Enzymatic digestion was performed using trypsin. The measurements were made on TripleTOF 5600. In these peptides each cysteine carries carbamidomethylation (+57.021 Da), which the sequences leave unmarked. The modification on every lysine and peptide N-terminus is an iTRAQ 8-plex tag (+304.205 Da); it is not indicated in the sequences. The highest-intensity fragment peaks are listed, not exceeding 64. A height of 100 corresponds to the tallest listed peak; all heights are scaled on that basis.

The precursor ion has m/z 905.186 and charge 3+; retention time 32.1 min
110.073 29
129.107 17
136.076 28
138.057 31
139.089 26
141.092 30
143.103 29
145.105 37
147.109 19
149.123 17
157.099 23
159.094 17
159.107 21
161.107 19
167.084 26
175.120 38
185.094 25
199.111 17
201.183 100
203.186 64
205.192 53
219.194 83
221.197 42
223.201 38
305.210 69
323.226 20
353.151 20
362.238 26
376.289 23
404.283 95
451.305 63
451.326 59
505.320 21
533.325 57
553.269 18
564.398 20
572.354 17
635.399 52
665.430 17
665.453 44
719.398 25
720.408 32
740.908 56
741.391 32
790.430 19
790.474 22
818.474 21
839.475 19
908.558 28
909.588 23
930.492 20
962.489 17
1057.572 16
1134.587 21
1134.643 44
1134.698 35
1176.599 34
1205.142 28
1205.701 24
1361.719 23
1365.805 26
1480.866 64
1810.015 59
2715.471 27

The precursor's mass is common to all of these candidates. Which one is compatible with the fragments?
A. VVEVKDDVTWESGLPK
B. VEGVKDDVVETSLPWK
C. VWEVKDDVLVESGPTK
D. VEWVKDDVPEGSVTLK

Option: D; peptide: VEWVKDDVPEGSVTLK. b and y ions matched to peaks: 2 for A, 3 for B, 6 for C and 10 for D.

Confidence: near certain
Peaks accounted for: 159.094 = immonium W, 376.289 = a1, 404.283 = b1, 451.326 = y1, 505.320 = a2, 533.325 = b2, 564.398 = y2, 665.453 = y3, 719.398 = b3, 740.908 = b7(2+), 790.474 = a4, 818.474 = b4, 908.558 = y6, 1365.805 = b6